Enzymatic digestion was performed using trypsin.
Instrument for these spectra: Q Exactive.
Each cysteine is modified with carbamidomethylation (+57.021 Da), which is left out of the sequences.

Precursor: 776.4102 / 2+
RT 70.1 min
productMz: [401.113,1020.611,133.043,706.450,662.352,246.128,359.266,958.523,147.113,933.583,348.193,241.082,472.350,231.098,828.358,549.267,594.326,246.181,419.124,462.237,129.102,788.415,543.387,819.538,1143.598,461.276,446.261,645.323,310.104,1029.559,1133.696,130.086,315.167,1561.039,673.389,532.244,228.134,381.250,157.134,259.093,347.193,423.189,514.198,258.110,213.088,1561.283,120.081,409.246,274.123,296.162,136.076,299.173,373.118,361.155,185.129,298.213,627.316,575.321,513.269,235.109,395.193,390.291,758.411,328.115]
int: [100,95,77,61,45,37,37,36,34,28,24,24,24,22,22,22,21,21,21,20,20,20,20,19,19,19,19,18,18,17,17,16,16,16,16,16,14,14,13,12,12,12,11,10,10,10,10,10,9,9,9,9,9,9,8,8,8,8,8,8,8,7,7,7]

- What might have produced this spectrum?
  1. EECLSNIYAILVK (prob. 99%)

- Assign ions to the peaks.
  b3-H2O 401.113
y9 1020.611
imm(C(cam)) 133.043
y6 706.450
CL-CO internal 246.128
y3 359.266
y1 147.113
y8 933.583
IYA internal 348.193
b2-H2O 241.082
y4 472.350
a2 231.098
b7-H2O 828.358
y2 246.181
b3 419.124
NIYA internal 462.237
y1-H2O 129.102
y5 543.387
y7 819.538
IYAI internal 461.276
y10 1133.696
y1-NH3 130.086
LSN internal 315.167
NI internal 228.134
AI-CO internal 157.134
b2 259.093
b4-H2O 514.198
CL internal 274.123
imm(Y) 136.076
CLS internal 361.155
AI internal 185.129
AIL internal 298.213
YA internal 235.109

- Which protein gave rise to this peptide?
  Aminopeptidase (FUT82_09760, A0AAE6IU81, Treponema phagedenis), residues 203 to 215; it is shared, with other genes numbering 1.

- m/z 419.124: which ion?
  The ion at m/z 419.124 is b3, corresponding to the first 3 residues (EEC), charge 1+.

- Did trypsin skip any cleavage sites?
  None were missed.